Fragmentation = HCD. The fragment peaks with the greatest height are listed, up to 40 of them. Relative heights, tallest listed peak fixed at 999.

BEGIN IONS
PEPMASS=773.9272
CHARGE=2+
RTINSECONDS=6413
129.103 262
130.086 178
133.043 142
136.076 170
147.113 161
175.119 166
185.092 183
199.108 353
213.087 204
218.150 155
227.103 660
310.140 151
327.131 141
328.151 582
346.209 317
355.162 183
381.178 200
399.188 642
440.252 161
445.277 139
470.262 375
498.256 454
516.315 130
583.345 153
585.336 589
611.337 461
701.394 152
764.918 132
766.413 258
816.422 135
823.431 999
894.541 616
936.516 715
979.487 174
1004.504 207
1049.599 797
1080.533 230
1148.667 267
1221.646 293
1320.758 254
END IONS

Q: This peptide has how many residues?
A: Length: 15 residues.

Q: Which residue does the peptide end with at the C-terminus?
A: K = lysine.

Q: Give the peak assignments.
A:
147.113 y1 +K
218.150 y2 +A
346.209 y3 +Q
445.277 y4 +V
516.315 y5 +A
766.413 y7 +SY
823.431 y8 +G
936.516 y9 +L
1049.599 y10 +L
1148.667 y11 +V
1320.758 y13 +TA
227.103 b2 +PE
328.151 b3 +T
399.188 b4 +A
498.256 b5 +V
611.337 b6 +L
129.103 y1-H2O
130.086 y1-NH3
310.140 b3-H2O
381.178 b4-H2O
199.108 a2
470.262 a5
583.345 a6
764.918 precursor-H2O++
136.076 imm Y

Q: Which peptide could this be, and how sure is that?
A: {"PETAVLLGSYAVQAK": 0.99}
Apparently also in the isolation window: DPNPDDPLVPEIAR (2+, m/z 774.39): y1 175.119, b2 213.087, b3 327.131, y5 585.336, y8 894.541, y11 1221.646